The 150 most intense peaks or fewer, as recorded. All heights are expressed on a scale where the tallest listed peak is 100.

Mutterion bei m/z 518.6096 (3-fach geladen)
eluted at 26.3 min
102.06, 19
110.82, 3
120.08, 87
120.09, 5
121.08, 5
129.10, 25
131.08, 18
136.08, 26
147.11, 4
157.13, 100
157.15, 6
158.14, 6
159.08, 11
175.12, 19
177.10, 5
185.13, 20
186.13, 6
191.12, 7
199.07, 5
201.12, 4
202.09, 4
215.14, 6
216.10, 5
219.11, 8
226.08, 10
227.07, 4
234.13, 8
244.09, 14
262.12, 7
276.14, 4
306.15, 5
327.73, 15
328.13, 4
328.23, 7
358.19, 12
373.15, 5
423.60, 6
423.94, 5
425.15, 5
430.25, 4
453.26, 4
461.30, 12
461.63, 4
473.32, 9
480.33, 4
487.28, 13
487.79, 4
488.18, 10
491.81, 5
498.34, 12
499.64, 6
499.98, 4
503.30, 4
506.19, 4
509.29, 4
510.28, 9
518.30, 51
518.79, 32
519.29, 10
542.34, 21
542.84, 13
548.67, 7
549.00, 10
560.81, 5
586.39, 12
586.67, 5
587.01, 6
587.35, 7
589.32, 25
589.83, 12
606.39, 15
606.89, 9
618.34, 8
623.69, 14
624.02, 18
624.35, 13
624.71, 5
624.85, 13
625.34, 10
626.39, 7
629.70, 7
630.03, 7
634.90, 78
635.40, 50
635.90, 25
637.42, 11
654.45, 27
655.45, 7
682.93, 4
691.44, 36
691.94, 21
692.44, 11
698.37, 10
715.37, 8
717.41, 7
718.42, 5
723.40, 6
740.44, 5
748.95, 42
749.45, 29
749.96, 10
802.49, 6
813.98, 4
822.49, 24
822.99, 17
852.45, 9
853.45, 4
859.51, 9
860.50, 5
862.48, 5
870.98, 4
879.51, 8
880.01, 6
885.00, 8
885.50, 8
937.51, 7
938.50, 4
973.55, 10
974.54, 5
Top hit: SAFAGFNGSELGKLR
Confidence: very strong, 99%
Competing matches: none in contention
Elemental formula: C69H108N20O21 | Calculated mass: 1552.7998 Da | Error: +4.6 ppm | Share of listed intensity explained: 20% | Cleavages seen: 9 of 14 | From protein: ATP-dependent helicase/nuclease subunit A (addA, A0A8S0XXK1) | Precursor neutral mass: 1552.807 Da
Peak identities: Imm-F (120.08), y11++ (589.32), Imm-E (102.06), y1+ (175.12), a2+ (131.08), y12++ (624.85), y9++ (487.28), y11++ isotope (589.83), b2+ (159.08), y9+ (973.55), y13++ (698.37), y12++ isotope (625.34), y4+ (473.32), y8+ (859.51), y7+ (802.49), y9+ isotope (974.54), y10++ (560.81), Imm-F isotope (121.08), b3+ (306.15), int FAG (276.14), y8++ (430.25), y9++ isotope (487.79)

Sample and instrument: Source organism: Acididesulfobacillus acetoxydans. Sample conditions: strain: DSM 29876; material: cells; medium: anoxic basal medium with glycerol and yeast extract; time: mid-exponential phase; treatment: sulfate as electron acceptor (20 mM sulfate). For digestion, trypsin was used. The instrument in this experiment was Orbitrap Exploris 480; ions were fragmented by HCD.